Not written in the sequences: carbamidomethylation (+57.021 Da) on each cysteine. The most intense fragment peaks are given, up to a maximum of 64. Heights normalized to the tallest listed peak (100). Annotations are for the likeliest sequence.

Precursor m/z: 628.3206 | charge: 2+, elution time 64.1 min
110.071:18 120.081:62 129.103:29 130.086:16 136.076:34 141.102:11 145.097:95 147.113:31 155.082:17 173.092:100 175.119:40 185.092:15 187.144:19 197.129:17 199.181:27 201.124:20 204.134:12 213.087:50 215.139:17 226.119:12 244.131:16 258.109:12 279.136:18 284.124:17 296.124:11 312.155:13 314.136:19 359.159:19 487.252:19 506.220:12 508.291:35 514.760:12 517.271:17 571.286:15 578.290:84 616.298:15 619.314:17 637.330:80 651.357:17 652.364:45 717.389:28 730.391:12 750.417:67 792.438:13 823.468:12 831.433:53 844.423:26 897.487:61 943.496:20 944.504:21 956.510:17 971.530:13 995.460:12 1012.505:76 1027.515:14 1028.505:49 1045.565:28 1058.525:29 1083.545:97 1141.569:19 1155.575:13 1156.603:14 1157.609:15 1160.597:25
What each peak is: imm F at 120.081; imm Y at 136.076; a2 at 145.097; b2-H2O at 155.082; b2 at 173.092; y1 at 175.119; b3-H2O at 226.119; b3 at 244.131; int. AAD at 258.109; b4 at 359.159; b5 at 506.220; y4 at 508.291; b6 at 619.314; y5 at 637.330; y6 at 750.417; y7 at 897.487; y8 at 1012.505; y9 at 1083.545
Leading candidate: TAADFIEGIYR [99%]
Modified residues: none; Calculated monoisotopic mass: 1254.6245 Da; Cleavages seen: 7 of 10; From protein: Chondroitin sulfate N-acetylgalactosaminyltransferase 1 (Csgalnact1, Q8BJQ9); Residues: 203-213; Species: Mus musculus; Observed mass: 1254.627 Da

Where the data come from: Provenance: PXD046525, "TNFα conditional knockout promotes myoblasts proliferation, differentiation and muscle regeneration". The sample comes from Mus musculus. Experimental condition: material: primary myoblasts; genotype: floxed control (Tnf flox); time: 2 days differentiation; extract: nuclear protein fraction. The digesting enzyme was trypsin. The instrument in this experiment was Orbitrap Exploris 480; ions were fragmented by HCD.